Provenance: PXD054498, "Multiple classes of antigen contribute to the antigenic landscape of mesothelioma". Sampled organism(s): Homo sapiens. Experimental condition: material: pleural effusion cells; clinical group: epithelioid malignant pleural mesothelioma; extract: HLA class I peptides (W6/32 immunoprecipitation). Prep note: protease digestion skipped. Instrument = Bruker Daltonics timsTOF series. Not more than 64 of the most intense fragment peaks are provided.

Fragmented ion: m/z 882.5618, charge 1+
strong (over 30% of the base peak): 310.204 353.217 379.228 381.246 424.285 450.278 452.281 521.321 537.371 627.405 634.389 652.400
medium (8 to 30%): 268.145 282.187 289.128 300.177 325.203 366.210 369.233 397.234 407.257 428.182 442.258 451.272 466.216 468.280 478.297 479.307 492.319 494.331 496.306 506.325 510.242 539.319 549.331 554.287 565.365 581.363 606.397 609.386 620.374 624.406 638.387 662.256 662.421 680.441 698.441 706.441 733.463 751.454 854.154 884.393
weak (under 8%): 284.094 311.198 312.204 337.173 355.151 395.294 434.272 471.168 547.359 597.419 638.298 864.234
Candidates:
#1 LAAPVISVL (0.99)
Chemical formula: C42H75N9O11 | Calculated mass: 881.5586 Da | Intensity explained: 41% | Backbone bonds with an ion: 6 of 8 | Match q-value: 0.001 | Protein match: E3 ubiquitin-protein ligase MARCHF6 (MARCHF6, O60337) | Residues: 809-817 | Order not shown by the fragments: L1-A2, V8-L9
Peak labels:
- b4, 353.217
- internal APVI, 381.246
- a5, 424.285
- b5-18, 434.272
- b5, 452.281
- internal PVISV, 496.306
- a6, 537.371
- b6-18, 547.359
- b6, 565.365
- a7, 624.406
- y6, 627.405
- b7-18, 634.389
- b7, 652.400
- y7, 698.441
- b8-18, 733.463